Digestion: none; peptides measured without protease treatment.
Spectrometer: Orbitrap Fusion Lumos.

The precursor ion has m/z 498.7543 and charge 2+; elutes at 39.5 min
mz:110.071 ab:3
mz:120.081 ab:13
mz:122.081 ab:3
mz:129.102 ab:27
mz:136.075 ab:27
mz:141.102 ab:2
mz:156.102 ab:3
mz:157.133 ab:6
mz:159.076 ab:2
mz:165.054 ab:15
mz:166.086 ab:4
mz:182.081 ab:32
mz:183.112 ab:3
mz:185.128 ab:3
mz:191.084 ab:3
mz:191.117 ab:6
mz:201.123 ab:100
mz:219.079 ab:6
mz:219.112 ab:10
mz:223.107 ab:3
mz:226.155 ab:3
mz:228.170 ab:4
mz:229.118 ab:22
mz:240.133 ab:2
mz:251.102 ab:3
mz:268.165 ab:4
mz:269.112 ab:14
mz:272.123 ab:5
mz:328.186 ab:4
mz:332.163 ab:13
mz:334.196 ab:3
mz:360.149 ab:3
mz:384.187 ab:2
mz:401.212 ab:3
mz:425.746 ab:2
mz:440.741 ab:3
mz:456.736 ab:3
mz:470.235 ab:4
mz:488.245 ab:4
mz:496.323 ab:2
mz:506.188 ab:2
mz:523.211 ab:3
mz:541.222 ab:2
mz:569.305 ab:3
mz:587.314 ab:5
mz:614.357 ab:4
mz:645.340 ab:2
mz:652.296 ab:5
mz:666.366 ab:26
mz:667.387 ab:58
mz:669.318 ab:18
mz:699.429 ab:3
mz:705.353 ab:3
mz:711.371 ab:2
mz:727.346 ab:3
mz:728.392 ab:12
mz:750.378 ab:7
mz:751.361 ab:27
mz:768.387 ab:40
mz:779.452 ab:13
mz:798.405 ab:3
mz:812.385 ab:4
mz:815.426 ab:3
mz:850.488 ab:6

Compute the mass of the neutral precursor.
Neutral mass = 2 × (m/z − 1.00728) = 995.494 Da.

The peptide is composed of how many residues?
Peptide length = 9 residues.

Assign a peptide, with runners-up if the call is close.
1) DIVKGTNSY, 0.99

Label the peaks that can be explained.
201.123: a2, 768.387: y7, 182.081: y1, 136.075: immonium Y, 751.361: y7-NH3, 229.118: b2, 669.318: y6, 269.112: y2, 728.392: b7, 750.378: y7-H2O, 652.296: y6-NH3, 228.170: internal VK, 328.186: b3, 360.149: internal GTNS, 815.426: b8, 251.102: y2-H2O, 401.212: internal KGTN, 523.211: y5-H2O, 541.222: y5, 711.371: b7-NH3, 159.076: internal GT